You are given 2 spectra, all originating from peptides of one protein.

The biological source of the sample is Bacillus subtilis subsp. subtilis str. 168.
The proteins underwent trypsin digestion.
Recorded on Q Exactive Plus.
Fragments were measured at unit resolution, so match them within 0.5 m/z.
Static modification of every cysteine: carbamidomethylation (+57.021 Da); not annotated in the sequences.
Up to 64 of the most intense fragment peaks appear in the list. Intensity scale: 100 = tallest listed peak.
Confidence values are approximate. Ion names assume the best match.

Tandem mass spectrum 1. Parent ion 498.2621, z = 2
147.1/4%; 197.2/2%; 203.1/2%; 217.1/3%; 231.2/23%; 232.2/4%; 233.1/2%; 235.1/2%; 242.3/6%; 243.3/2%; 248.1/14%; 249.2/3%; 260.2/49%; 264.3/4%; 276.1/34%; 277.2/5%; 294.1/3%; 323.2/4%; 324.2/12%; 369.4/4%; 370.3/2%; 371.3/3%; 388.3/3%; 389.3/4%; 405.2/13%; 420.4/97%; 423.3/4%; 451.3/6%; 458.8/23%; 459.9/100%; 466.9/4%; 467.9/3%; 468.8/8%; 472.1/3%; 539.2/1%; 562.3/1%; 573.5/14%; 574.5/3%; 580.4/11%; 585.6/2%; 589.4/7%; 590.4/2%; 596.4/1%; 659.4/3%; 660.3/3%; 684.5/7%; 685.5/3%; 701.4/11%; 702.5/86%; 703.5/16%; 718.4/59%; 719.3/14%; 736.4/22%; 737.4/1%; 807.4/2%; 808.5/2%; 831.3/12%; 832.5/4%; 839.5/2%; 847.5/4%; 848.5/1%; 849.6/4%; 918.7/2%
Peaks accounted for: 147.1 (y1) | 260.2 (y2) | 389.3 (y3) | 573.5 (y5) | 702.5 (y6) | 420.4 (y7²⁺) | 294.1 (b2) | 423.3 (b3) | 736.4 (b6) | 849.6 (b7) | 242.3 (y2-H2O) | 371.3 (y3-H2O) | 684.5 (y6-H2O) | 276.1 (b2-H2O) | 405.2 (b3-H2O) | 589.4 (b5-H2O) | 718.4 (b6-H2O) | 831.3 (b7-H2O) | 574.5 (y5 M+1) | 703.5 (y6 M+1) | 737.4 (b6 M+1)
First choice: [Acetyl]-NHEALEIK, fairly confident

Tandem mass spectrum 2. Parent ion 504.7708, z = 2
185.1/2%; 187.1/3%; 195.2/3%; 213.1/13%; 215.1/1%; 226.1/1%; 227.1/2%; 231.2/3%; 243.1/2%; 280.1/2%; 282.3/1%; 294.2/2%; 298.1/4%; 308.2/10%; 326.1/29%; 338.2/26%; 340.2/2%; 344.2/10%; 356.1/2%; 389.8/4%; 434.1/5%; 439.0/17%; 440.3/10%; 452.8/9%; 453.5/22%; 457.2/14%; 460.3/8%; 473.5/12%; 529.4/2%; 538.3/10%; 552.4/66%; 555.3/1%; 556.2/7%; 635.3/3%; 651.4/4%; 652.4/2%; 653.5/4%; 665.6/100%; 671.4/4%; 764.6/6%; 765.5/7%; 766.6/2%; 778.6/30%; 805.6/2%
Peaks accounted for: 338.2 (y2) | 453.5 (y3) | 552.4 (y4) | 665.6 (y5) | 778.6 (y6) | 389.8 (y6²⁺) | 231.2 (b2) | 344.2 (b3) | 457.2 (b4) | 556.2 (b5) | 671.4 (b6) | 213.1 (b2-H2O) | 326.1 (b3-H2O) | 538.3 (b5-H2O) | 653.5 (b6-H2O)
First choice: [Acetyl]-STIIVDYR, fairly confident

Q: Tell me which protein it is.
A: Large ribosomal subunit protein uL10 (rplJ, P42923).

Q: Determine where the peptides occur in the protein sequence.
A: STIIVDYR (24-31), NHEALEIK (102-109).

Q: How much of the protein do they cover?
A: Covered: 16 of 166 residues = 10%.